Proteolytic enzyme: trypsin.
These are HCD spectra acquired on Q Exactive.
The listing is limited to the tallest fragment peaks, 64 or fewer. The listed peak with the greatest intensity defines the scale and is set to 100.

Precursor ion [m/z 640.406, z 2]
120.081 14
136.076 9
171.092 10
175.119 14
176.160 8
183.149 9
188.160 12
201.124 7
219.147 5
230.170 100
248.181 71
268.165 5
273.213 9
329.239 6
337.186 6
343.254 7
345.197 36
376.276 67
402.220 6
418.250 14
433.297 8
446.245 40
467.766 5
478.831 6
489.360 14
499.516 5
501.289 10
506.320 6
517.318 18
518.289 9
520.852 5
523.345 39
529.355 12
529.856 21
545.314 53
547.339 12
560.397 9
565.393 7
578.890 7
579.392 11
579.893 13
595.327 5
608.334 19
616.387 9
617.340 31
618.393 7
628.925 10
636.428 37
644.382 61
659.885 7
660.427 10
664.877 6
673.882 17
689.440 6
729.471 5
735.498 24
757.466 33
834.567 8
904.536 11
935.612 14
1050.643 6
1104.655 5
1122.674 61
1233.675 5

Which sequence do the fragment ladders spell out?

Charge 2+ and m/z 640.406 put the neutral mass of the precursor at 1278.797 Da.

Starting from water plus a proton (19.018), the y series reads from the C-terminus:
y1 376.276: +357.258 = K(+229.16)
y2 523.345: +147.069 = F
y3 636.428: +113.083 = L/I
y4 735.498: +99.070 = V
y5 834.567: +99.069 = V
y6 935.612: +101.045 = T
Gap from the last y ion to MH+: 344.19 = D with the terminal +229.16

For the b series, read from the N-terminus and start from a proton (1.007):
b1 345.197: +344.190 = D with the terminal +229.16
b2 446.245: +101.048 = T
b3 545.314: +99.069 = V
b4 644.382: +99.068 = V
b5 757.466: +113.084 = L/I
b6 904.536: +147.070 = F
MH+ minus water minus the last b ion: 357.26 = K(+229.16)

(+229.16)-DTVVLFK(+229.16) is the matched peptide, and its calculated mass is 1278.795 Da. Note that the steps do not separate L from I.

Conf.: 0.99
Peaks accounted for: 376.276 is y1 | 523.345 is y2 | 636.428 is y3 | 735.498 is y4 | 834.567 is y5 | 935.612 is y6 | 345.197 is b1 | 446.245 is b2 | 545.314 is b3 | 644.382 is b4 | 757.466 is b5 | 904.536 is b6 | 506.320 is y2-NH3 | 418.250 is a2 | 517.318 is a3 | 616.387 is a4 | 729.471 is a5 | 201.124 is internal TV | 120.081 is immonium F | 230.170 is whole tag